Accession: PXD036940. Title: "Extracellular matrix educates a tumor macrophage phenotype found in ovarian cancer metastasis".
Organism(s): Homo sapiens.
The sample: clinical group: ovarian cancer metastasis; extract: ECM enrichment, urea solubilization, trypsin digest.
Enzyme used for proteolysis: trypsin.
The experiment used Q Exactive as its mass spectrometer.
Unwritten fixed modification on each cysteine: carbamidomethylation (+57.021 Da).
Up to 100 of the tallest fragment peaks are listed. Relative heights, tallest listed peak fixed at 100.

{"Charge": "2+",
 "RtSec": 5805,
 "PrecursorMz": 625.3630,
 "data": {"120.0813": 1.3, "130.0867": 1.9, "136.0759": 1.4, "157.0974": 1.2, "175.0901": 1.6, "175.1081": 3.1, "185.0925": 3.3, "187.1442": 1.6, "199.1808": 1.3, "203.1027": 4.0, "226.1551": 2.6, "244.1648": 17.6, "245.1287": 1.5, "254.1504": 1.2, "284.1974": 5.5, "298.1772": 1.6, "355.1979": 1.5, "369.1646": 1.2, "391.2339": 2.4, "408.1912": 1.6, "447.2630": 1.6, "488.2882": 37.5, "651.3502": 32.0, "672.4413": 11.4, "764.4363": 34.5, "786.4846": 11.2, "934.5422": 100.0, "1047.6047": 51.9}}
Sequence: TTIGLLYPFPK (almost certain, 99%)
PTMs: none | Elemental formula: C62H96N12O15 | Matched intensity: 76% | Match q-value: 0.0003
Fragment annotation: 120.0813 [imm F] | 130.0867 [y1-NH3] | 136.0759 [imm Y] | 175.1081 [a2] | 185.0925 [b2-H2O] | 203.1027 [b2] | 226.1551 [y2-H2O] | 244.1648 [y2] | 245.1287 [PF internal] | 284.1974 [IGL internal] | 298.1772 [b3-H2O] | 355.1979 [b4-H2O] | 391.2339 [y3] | 408.1912 [YPF internal] | 447.2630 [GLLY internal] | 488.2882 [y4] | 651.3502 [y5] | 764.4363 [y6] | 934.5422 [y8]